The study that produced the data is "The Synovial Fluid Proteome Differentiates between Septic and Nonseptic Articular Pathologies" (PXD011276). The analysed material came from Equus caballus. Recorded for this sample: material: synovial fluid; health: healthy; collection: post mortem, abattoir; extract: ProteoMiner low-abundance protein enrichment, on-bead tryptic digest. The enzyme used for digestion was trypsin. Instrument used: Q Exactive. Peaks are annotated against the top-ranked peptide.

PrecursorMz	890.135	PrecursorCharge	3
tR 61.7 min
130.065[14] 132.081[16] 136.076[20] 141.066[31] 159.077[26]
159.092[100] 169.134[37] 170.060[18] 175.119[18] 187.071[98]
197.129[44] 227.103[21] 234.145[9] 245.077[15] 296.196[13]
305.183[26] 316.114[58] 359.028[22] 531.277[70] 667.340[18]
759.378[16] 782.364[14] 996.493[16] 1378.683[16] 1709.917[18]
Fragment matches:
234.15 y2
305.18 y3
531.28 y5
187.07 b2
316.11 b3
159.08 a2
169.13 PV-CO internal
197.13 PV internal
227.10 PE internal
245.08 DE internal
296.20 PVV internal
136.08 Imm-Y
Candidate sequences: {"ADELPVVSNLILDRNPYLDPEASK": "very likely"}
Calculated mass: 2667.3756 Da
Matched intensity: 58%
Backbone bonds with an ion: 5 of 23
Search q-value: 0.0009
Species: Equus caballus
Measured neutral mass: 2667.383 Da